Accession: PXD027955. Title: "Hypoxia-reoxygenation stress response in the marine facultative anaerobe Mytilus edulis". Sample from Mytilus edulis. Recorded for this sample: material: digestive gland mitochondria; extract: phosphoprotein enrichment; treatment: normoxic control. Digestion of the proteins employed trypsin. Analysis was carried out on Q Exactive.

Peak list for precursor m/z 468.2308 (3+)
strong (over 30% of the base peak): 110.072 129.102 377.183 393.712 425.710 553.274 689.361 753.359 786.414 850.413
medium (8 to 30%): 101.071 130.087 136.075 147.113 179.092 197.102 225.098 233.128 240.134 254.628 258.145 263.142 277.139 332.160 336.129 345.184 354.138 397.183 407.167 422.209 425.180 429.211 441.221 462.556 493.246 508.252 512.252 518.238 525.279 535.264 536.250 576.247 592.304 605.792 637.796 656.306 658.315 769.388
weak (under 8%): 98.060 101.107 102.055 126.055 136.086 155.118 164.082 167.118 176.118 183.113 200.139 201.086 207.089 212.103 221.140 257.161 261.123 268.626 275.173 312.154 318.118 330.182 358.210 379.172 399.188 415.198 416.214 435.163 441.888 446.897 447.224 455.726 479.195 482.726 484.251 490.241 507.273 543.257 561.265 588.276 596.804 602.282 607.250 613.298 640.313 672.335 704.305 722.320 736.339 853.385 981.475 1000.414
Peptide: KAESHPPYAM[Oxidation]QK - 0.99
Modified residues: oxidation on M10
Chemical formula: C61H95N17O19S
Calculated monoisotopic mass: 1401.6711 Da
Precursor mass error: -0.4 ppm
Matched intensity: 77%
Cleavages seen: 10 of 11
Protein match: GHITM (MEDL_16602, A0A8S3R597)
Protein positions: 260-271
Organism: Mytilus edulis
Observed mass: 1401.671 Da
Order taken from the database: E3-S4
Fragment annotation: immonium Q (101.071); a1 (101.107); immonium E (102.055); immonium H (110.072); y1-H2O (129.102); y1-NH3 (130.087); immonium Y (136.075); y1 (147.113); b2-NH3 (183.113); internal-SH-CO (197.102); b2 (200.139); internal-AE (201.086); internal-SH-H2O (207.089); internal-SH (225.098); internal-PY-CO (233.128); y2-H2O (257.161); y2-NH3 (258.145); internal-PY (261.123); b5-NH3²⁺ (268.626); y2 (275.173); b5²⁺ (277.139); b3-NH3 (312.154); internal-PYA (332.160); internal-ESH-H2O (336.129); y6-CH4SO²⁺ (345.184); internal-ESH (354.138); y3-CH4SO (358.210); y6²⁺ (377.183); y7-CH4SO²⁺ (393.712); b4-NH3 (399.188); b4 (416.214); y3 (422.209); internal-AESH (425.180); y7²⁺ (425.710); internal-PPYA (429.211); p-CH4SO³⁺ (446.897); b8²⁺ (455.726); p-NH3³⁺ (462.556); internal-PYAM[Oxidation] (479.195); b9-NH3²⁺ (482.726); y4 (493.246); a5 (525.279); b5-H2O (535.264); b5-NH3 (536.250); b5 (553.274); internal-PPYAM[Oxidation] (576.247); y10²⁺ (602.282); y11-CH4SO²⁺ (605.792); y11²⁺ (637.796); y5 (656.306); y6-CH4SO (689.361); internal-PPYAM[Oxidation]Q (704.305); y6-NH3 (736.339); y6 (753.359); y7-CH4SO (786.414); y7 (850.413); b9 (981.475)